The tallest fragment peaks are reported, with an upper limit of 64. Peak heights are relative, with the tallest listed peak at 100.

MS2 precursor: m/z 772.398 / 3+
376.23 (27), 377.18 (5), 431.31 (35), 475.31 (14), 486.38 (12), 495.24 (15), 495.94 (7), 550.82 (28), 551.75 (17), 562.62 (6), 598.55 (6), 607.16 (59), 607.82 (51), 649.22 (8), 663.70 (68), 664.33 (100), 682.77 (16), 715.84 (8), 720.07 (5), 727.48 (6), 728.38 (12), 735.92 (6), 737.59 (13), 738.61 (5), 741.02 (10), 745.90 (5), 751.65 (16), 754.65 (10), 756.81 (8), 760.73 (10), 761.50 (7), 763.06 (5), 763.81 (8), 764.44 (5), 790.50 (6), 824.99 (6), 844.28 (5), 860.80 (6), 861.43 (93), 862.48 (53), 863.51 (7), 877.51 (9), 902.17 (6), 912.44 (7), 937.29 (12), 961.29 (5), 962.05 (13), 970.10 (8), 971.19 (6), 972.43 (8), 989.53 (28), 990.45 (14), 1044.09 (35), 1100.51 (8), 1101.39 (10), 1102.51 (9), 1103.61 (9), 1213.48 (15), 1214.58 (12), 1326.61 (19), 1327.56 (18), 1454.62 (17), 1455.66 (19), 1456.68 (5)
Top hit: [TMT6plex]-GGETSEM[Oxidation]YLIQPDSSVK[TMT6plex]
Certainty: 0.99
PTMs: a TMT 6/10/11-plex tag on the N-terminus, oxidation on M7 and a TMT 6/10/11-plex tag on K17
Molecular formula: C94[13C]8H165N21[15N]2O35S
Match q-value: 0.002
Protein match: Fibrinogen beta chain (FGB, P02675)
Organism: Homo sapiens
Neutral mass: 2314.172 Da
Stretches of unproven order: G1-E6
Ions assigned: y1 at 376.23 | y2 at 475.31 | y4 at 649.22 | y5 at 764.44 | y6 at 861.43 | y6²⁺ at 431.31 | y7 at 989.53 | y7²⁺ at 495.24 | y11²⁺ at 763.81 | b7 at 937.29 | b8 at 1100.51 | b8²⁺ at 550.82 | b9 at 1213.48 | b9²⁺ at 607.16 | b10 at 1326.61 | b10²⁺ at 663.70 | b11 at 1454.62 | b14²⁺ at 877.51 | y7-NH3 at 972.43 | b13-H2O²⁺ at 824.99 | y1 M+1 at 377.18 | y6 M+1 at 862.48 | y7 M+1 at 990.45 | b9 M+1 at 1214.58 | b10 M+1 at 1327.56 | b11 M+1 at 1455.66

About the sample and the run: The sample was prepared from Homo sapiens. Digestion enzyme: trypsin. Acquisition: CID on Orbitrap Fusion. Low-resolution MS/MS; allow 0.5 m/z on fragment masses.